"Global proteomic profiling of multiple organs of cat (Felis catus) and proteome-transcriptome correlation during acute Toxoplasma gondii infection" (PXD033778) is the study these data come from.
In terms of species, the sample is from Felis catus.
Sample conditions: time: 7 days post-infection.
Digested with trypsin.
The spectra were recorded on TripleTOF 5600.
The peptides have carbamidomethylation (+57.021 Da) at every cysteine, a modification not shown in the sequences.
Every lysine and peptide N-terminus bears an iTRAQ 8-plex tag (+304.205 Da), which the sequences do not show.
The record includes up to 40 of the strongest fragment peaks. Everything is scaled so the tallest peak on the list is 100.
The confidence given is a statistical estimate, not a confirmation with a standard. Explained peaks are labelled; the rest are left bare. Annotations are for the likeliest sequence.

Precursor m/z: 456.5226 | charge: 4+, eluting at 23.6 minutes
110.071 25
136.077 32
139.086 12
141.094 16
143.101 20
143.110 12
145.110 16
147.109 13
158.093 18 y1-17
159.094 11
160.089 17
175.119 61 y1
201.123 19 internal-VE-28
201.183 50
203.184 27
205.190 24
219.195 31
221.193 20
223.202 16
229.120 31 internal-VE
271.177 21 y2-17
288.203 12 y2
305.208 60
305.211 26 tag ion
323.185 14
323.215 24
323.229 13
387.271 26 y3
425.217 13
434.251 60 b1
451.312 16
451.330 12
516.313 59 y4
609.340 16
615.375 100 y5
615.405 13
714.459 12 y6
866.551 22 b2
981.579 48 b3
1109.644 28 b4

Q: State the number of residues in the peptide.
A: It contains 10 residues.

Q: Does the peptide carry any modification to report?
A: Negative.

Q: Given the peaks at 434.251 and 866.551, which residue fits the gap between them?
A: For a gap of 432.300, the match is lysine (K) with an iTRAQ 8-plex tag, with residue mass 432.300.

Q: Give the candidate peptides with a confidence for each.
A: EKDQVVEVLR, 0.99

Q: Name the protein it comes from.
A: 2-hydroxyacyl-CoA lyase 2 (ILVBL, A0ABI7ZVR3), residues 653 to 662.

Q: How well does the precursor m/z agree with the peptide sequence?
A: The computed m/z is 456.5266; the error is therefore -8.8 ppm.

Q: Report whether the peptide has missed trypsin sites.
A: 1; cleavage was missed after K2.

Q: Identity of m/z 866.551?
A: At m/z 866.551: b2, corresponding to the first 2 residues (EK), charge 1+.